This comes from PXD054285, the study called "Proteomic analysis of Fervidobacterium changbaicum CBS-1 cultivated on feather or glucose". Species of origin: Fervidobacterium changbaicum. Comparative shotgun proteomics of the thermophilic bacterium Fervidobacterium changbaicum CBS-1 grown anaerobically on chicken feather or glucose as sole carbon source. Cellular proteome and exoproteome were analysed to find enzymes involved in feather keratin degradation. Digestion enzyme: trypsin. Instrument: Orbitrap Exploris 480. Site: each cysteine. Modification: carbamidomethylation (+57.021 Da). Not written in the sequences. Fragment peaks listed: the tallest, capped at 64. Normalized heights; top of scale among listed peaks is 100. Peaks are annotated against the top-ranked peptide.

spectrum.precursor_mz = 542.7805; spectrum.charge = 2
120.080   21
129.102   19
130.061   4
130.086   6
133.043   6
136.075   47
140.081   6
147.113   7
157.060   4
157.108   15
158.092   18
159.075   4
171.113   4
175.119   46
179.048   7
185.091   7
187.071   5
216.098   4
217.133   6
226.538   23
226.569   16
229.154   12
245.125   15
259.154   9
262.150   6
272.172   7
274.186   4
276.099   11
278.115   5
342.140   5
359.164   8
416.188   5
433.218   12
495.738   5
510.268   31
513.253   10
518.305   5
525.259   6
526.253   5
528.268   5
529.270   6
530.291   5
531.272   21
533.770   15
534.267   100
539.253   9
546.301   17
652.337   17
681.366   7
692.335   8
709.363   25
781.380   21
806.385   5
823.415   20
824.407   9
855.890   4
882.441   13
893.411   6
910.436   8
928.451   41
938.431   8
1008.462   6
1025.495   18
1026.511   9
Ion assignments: 534.267: prec-17^2, 136.075: imm(Y), 175.119: y1, 928.451: y7, 709.363: b5, 781.380: y6, 120.080: imm(F), 158.092: y1-17, 652.337: y5, 546.301: b4, 157.108: y1-18, 245.125: y2-17, 533.770: prec-18^2, 882.441: a7, 433.218: b3, 539.253: y4, 692.335: b5-17, 359.164: y3-17, 910.436: b7, 681.366: a5, 893.411: b7-17, 529.270: b4-17, 262.150: y2, 416.188: b3-17, 518.305: a4, 806.385: b6-17
Putative IDs: {"RFELYNSR": "99%"}
Elemental formula: C48H73N15O14; Monoisotopic mass: 1083.5461 Da; Mass error: +0.3 ppm; Matched intensity: 59%; Bonds covered: 7 of 7; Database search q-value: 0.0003; Protein: Glycine--tRNA ligase beta subunit (glyS, A0ABX5QR21); Neutral mass: 1083.546 Da; Specificity: one end was not made by the enzyme